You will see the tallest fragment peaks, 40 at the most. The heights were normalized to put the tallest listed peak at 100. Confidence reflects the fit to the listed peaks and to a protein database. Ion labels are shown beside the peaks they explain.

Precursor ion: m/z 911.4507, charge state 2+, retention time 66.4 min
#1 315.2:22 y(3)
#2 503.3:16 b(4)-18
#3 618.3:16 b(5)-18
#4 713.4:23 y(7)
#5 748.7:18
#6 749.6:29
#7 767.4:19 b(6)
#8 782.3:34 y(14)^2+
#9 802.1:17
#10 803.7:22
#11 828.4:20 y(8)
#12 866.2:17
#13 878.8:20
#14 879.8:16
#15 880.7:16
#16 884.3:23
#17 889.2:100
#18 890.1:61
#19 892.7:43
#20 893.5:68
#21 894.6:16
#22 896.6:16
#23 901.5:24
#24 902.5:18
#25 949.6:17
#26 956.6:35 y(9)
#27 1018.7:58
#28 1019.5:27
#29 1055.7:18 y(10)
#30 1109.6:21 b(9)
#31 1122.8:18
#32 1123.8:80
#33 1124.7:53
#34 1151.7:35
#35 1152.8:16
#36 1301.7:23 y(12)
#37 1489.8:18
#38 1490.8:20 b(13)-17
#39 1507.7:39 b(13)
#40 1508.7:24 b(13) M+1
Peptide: EEYVDMVKDGILDPAK (highly likely, 90%)
PTMs: none | Formula: C80H128N18O28S | Precursor error: +0.1 ppm | Explained intensity: 28% | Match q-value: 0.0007 | Order not shown by the fragments: Y3-V4, D5-M6, G10-D13, P14-K16

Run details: Proteins were proteolysed with trypsin. The spectra were recorded with CID fragmentation. Fragment masses are of low resolution, good to about 0.5 m/z.